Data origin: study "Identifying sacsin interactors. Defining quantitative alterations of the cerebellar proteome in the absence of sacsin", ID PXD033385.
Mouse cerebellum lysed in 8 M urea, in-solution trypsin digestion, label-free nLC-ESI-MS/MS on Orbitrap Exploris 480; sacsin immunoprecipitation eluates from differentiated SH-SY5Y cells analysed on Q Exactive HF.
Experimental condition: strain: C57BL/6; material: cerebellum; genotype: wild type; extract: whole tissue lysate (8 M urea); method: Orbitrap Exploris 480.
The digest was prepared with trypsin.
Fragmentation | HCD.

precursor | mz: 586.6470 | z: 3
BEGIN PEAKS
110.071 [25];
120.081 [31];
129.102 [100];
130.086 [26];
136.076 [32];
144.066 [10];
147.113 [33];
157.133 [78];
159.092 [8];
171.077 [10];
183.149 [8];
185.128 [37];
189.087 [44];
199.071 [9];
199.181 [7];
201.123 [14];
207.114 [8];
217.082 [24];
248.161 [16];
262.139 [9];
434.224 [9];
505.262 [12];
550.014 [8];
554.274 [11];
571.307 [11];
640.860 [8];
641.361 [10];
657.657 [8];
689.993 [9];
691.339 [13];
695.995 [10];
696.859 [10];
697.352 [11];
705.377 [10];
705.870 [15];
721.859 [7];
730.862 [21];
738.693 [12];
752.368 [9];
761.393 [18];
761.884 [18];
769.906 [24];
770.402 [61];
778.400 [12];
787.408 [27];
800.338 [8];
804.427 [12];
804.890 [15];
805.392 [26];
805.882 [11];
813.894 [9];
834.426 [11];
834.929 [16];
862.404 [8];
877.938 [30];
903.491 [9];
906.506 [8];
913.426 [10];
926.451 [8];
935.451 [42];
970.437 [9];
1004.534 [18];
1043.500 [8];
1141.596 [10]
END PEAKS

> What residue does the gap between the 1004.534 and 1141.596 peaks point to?
The gap comes to 137.062. The residue that fits is histidine (H), residue mass 137.059.

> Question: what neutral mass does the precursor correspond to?
In daltons, 1756.919, from (m/z − 1.00728) × 3.

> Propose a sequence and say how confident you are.
ALLSTMHTVLWAGETK
Probability correct: 99%

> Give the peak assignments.
147.11 is y1 +K | 248.16 is y2 +T | 434.22 is y4 +GE | 505.26 is y5 +A | 691.34 is y6 +W | 804.43 is y7 +L | 903.49 is y8 +V | 1004.53 is y9 +T | 1141.60 is y10 +H | 571.31 is y10++ | 730.86 is y13++ +STM | 787.41 is y14++ +L | 185.13 is b2 +AL | 129.10 is y1-H2O | 130.09 is y1-NH3 | 721.86 is y13-H2O++ | 778.40 is y14-H2O++ | 157.13 is a2 | 110.07 is immonium H | 159.09 is immonium W

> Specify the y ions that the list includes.
y1, y2, y4, y5, y6, y7, y8, y9, y10, y13 and y14.

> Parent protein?
Auxilin (DNAJC6, O75061, Homo sapiens), residues 835 to 850 (other genes whose proteins hold it: 1).

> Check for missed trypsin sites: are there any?
None were missed.